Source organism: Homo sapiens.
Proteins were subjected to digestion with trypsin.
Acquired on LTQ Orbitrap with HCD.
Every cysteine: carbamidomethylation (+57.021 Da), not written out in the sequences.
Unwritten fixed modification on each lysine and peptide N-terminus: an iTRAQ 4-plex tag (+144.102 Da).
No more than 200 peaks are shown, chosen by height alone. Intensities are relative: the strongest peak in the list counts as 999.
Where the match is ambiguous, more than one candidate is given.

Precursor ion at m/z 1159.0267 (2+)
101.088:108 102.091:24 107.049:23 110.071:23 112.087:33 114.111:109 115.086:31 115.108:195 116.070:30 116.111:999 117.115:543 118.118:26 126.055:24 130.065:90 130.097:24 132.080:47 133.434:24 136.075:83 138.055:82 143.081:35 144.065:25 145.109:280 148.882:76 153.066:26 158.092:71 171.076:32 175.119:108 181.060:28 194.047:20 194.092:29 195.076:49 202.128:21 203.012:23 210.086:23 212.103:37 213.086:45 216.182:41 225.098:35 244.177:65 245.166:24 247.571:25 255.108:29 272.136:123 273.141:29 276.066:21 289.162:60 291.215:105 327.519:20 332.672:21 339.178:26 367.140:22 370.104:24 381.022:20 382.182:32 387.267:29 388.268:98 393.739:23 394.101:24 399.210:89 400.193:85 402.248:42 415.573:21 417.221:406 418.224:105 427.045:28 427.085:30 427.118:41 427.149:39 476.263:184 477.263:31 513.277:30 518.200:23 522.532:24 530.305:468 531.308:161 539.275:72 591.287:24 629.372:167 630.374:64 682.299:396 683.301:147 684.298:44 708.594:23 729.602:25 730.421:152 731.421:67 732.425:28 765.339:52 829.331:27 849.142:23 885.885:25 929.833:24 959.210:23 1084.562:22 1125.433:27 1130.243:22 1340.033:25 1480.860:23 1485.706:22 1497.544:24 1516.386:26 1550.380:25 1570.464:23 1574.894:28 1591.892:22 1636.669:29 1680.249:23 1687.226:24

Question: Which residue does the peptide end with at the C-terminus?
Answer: Arginine, R.

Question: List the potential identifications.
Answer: VYCDM[+15.9949]NTENGGWTVIQNR
Reliability: 0.99

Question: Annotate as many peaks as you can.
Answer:
175.12	y1
289.16	y2
417.22	y3
530.31	y4
629.37	y5
730.42	y6
244.18	b1
682.30	b4
829.33	b5
158.09	y1-NH3
272.14	y2-NH3
399.21	y3-H2O
400.19	y3-NH3
513.28	y4-NH3
765.34	b5-CH4SO
216.18	a1
539.28	a3
276.07	int. CD
112.09	imm(R-NH3)
136.08	imm(Y)
145.11	intact tag
114.11	reporter ion
115.11	reporter ion
116.11	reporter ion
117.12	reporter ion
118.12	reporter ion iso1
273.14	y2-NH3 iso1
418.22	y3 iso1
531.31	y4 iso1
630.37	y5 iso1
683.30	b4 iso1
731.42	y6 iso1
732.43	y6 iso2